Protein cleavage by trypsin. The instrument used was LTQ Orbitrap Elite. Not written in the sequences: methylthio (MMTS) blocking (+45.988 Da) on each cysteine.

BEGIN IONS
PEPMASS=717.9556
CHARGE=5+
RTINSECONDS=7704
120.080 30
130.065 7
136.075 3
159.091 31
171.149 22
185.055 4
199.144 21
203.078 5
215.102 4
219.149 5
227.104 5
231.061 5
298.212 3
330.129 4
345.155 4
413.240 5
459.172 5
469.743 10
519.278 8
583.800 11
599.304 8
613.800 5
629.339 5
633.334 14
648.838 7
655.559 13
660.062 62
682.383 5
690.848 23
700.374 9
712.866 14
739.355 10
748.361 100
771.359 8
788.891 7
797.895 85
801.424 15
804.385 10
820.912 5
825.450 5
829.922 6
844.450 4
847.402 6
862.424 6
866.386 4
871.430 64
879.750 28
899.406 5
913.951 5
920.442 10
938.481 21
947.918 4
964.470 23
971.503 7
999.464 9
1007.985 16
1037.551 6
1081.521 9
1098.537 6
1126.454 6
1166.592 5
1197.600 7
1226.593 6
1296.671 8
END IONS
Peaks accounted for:
- 629.339: y5+
- 700.374: y6+
- 801.424: y7+
- 938.481: y8+
- 469.743: y8++
- 1037.551: y9+
- 519.278: y9++
- 1166.592: y10+
- 583.800: y10++
- 633.334: y11++
- 690.848: y12++
- 748.361: y13++
- 797.895: y14++
- 871.430: y15++
- 964.470: y16++
- 1007.985: y17++
- 1081.521: y18++
- 199.144: b2+
- 298.212: b3+
- 413.240: b4+
- 971.503: b9+
- 1197.600: b11+
- 599.304: b11++
- 1296.671: b12+
- 648.838: b12++
- 712.866: b13++
- 829.922: b15++
- 739.355: y13-H2O++
- 788.891: y14-H2O++
- 862.424: y15-H2O++
- 999.464: y17-NH3++
- 820.912: b15-H2O++
- 913.951: b16-H2O++
- 171.149: a2+
- 215.102: internal-VD
- 227.104: internal-PE
- 231.061: internal-DD
- 330.129: internal-VDD
- 459.172: internal-DDVE
- 120.080: F immonium
- 159.091: W immonium
Possible sequences:
1) VVVDISKDDPEVQFSWFVDDVEVHTAQTQPR: high, 99%
PTMs: none | Elemental formula: C160H241N41O53 | Explained intensity: 75% | Bonds covered: 20 of 30 | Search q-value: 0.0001 | Specificity: one end was not made by the enzyme